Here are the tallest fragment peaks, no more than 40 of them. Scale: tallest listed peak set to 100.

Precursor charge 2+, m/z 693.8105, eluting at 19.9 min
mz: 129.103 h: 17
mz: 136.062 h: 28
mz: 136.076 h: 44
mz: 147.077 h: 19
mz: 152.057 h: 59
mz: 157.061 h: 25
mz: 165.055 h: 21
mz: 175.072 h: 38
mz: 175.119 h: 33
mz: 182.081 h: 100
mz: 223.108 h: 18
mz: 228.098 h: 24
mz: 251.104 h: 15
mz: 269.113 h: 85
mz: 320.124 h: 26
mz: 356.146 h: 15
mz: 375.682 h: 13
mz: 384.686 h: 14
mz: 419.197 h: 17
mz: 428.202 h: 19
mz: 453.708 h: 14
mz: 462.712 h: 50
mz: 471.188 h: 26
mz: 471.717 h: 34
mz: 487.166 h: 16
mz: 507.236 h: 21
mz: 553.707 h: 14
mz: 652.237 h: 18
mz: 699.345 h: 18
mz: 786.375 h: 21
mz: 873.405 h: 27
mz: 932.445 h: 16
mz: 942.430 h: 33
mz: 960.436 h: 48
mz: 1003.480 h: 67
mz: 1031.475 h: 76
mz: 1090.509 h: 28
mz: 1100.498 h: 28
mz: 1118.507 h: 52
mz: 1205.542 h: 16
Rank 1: RPPSSSSSSSASSY
ID confidence: 0.99
Modifications: none; Molecular formula: C55H87N17O25; Monoisotopic mass: 1385.6059 Da; Mass error: +0.4 ppm; Explained intensity: 69%; Bond coverage: 7 of 13; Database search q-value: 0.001; Source protein: Serine/threonine-protein kinase D2 (PRKD2, Q9BZL6); Species: Homo sapiens; Precursor neutral mass: 1385.606 Da; Cleavage: one end was not made by the enzyme
Fragment matches: imm(Y) = 136.076; int. SS-CO = 147.077; int. SS-H2O = 157.061; int. SS = 175.072; y_1 = 182.081; y_2-H2O = 251.104; y_2 = 269.113; y_3 = 356.146; b_8-H2O++ = 384.686; b_9-H2O++ = 428.202; b_10-H2O++ = 471.717; b_11-H2O++ = 507.236; b_7 = 699.345; b_8 = 786.375; b_9 = 873.405; a_10 = 932.445; b_10-H2O = 942.430; b_10 = 960.436; a_11 = 1003.480; b_11 = 1031.475; a_12 = 1090.509; b_12-H2O = 1100.498; b_12 = 1118.507; b_13 = 1205.542

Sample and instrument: Sampled organism(s): Homo sapiens. Proteins were cut into peptides with trypsin. Tandem mass spectra were obtained on Q Exactive HF by means of HCD fragmentation.